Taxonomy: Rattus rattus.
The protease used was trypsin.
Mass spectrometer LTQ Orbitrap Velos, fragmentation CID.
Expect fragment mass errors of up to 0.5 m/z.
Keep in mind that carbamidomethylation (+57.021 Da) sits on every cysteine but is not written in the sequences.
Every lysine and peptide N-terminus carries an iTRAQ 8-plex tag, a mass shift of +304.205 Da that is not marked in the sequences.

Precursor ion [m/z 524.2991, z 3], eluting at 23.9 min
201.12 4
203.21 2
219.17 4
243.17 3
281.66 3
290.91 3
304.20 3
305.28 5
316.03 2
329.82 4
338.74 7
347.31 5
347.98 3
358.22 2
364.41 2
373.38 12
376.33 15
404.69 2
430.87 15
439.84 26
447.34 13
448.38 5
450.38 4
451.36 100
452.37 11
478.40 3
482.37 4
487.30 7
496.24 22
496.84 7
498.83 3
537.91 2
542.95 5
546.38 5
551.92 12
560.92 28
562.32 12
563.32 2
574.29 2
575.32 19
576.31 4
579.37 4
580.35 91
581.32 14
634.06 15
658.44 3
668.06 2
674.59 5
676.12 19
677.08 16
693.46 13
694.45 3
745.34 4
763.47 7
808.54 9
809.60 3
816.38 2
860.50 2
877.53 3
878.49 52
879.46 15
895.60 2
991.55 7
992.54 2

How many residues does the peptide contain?
9 residues.

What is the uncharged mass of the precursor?
It comes to 1569.875 Da, via (m/z − 1.00728) × 3.

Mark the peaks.
451.36: y1+ +K
580.35: y2+ +E
693.46: y3+ +L
347.31: y3++
808.54: y4+ +D
404.69: y4++
895.60: y5+ +S
498.83: y6++ +T
376.33: b1+ +A
447.34: b2+ +A
575.32: b3+ +Q
338.74: b4++ +T
763.47: b5+ +S
878.49: b6+ +D
991.55: b7+ +L
496.24: b7++
560.92: b8++ +E
877.53: y5-H2O+
658.44: b4-H2O+
373.38: b5-H2O++
860.50: b6-H2O+
430.87: b6-H2O++
551.92: b8-H2O++
562.32: y2-H2O+ or y7++
452.37: y1+ iso1
576.31: b3+ iso1
581.32: y2+ iso1
694.45: y3+ iso1
809.60: y4+ iso1
879.46: b6+ iso1
992.54: b7+ iso1

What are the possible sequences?
AAQTSDLEK
Reliability: almost certain

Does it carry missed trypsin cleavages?
No missed cleavages.

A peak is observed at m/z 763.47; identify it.
m/z 763.47 is identified as b5+, representing the first 5 residues (AAQTS), charge 1+.

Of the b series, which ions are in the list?
b1, b2, b3, b4, b5, b6, b7 and b8.

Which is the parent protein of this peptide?
Transaldolase (Taldo1, Q9EQS0, Rattus norvegicus), residues 278 to 286.